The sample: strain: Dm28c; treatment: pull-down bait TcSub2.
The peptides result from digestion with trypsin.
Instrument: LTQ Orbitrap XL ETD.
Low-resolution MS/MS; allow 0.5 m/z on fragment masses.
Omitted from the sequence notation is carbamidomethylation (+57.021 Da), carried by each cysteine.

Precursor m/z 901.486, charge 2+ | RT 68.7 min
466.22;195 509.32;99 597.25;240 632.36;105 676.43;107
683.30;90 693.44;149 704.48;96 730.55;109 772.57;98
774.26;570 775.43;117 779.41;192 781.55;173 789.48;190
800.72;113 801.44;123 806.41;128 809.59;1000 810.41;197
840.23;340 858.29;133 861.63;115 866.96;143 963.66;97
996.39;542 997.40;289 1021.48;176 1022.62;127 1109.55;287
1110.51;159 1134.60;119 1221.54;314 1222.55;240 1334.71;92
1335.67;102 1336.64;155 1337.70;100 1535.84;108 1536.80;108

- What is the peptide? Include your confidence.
  ALPALNLLVGNEMGAYR [99%]

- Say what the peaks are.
  597.25: y5 | 840.23: y7 | 996.39: y9 | 1109.55: y10 | 1222.55: y11 | 809.59: y15^2 | 693.44: b7 | 806.41: b8 | 676.43: b7-17 | 789.48: b8-17 | 466.22: y4 or b5 | 1336.64: y12 or b13 | 997.40: y9 13C | 1110.51: y10 13C